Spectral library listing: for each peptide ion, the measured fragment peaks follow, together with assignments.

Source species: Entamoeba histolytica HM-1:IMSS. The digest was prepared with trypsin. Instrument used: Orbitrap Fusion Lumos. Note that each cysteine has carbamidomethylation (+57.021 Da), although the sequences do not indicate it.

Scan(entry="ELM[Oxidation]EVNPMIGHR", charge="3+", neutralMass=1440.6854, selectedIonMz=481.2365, ms2=[(153.102,10.0),(159.092,7.5),(169.133,8.0),(173.129,12.6),(175.119,58.1,"y1"),(183.113,9.3),(185.092,9.1),(187.144,8.1),(195.088,6.2,"GH internal"),(197.128,39.4),(201.106,13.6,"PM-CO internal"),(201.123,24.0,"EV-CO internal"),(207.113,6.8),(211.108,6.4,"EV-H2O internal"),(213.087,7.5),(215.139,69.1,"a2"),(217.082,6.2),(221.145,10.7),(225.124,7.0,"b2-H2O"),(229.100,11.3,"PM internal"),(229.118,11.3,"EV internal"),(241.646,6.9,"y4²⁺"),(243.134,29.0,"b2"),(244.166,8.7),(244.213,96.8),(249.090,8.5,"M[Oxidation]E-CO internal"),(259.075,7.4,"M[Oxidation]E-H2O internal"),(267.116,19.6),(277.085,29.8,"M[Oxidation]E internal"),(300.203,36.0),(308.158,8.1),(312.178,9.4,"y2"),(343.163,7.1,"EVN internal"),(352.173,8.2,"y3-NH3"),(355.692,44.5,"y6²⁺"),(360.708,15.9),(369.199,100.0,"y3"),(372.159,51.2,"b3-H2O"),(376.154,13.4,"M[Oxidation]EV internal"),(390.168,6.2,"b3"),(392.196,10.4),(395.687,7.9),(397.292,7.6),(412.714,9.2,"y7²⁺"),(416.224,14.4),(425.228,14.0),(426.200,8.1),(465.257,8.2,"y4-NH3"),(490.196,10.5,"M[Oxidation]EVN internal"),(501.201,30.1,"b4-H2O"),(536.268,6.7,"PMIGH internal"),(600.271,16.5,"b5-H2O"),(607.324,13.7),(613.324,32.1,"y5"),(618.284,6.4,"b5"),(650.312,27.5),(710.376,79.9,"y6"),(719.328,7.4),(720.407,23.8),(732.322,13.6,"b6"),(824.419,28.7,"y7"),(835.387,7.2),(849.447,13.1),(923.491,7.7,"y8")])
Probability correct: 99%